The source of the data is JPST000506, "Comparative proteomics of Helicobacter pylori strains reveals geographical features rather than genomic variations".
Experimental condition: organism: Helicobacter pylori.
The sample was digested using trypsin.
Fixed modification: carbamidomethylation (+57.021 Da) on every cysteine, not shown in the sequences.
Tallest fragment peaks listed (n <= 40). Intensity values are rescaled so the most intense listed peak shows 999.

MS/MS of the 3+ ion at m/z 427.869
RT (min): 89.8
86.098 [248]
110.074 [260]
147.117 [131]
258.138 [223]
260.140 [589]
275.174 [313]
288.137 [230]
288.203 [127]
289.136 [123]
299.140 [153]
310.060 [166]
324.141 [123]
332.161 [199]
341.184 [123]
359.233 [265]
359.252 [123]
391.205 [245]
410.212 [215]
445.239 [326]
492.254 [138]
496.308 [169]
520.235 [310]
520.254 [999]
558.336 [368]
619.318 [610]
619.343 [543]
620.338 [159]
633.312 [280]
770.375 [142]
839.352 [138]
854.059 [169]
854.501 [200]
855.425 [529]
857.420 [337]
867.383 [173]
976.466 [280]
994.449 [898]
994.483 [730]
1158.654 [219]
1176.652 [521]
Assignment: TWHSNCHALR, near certain
Mods: only the fixed ones; Monoisotopic mass: 1280.5833 Da; Cleavages seen: 6 of 9; Observed mass: 1280.585 Da; Residues whose order the peaks leave open: T1-W2, N5-C6, L9-R10
Explained peaks:
| m/z | ion |
|---|---|
| 994.449 | y8+ |
| 260.140 | a2+ |
| 857.420 | y7+ |
| 976.466 | y8-H2O+ |
| 359.233 | y3+ |
| 110.074 | imm H |
| 86.098 | imm L/I |
| 288.137 | b2+ |
| 332.161 | y8+++ |
| 496.308 | y4+ |
| 770.375 | y6+ |
| 288.203 | y2+ |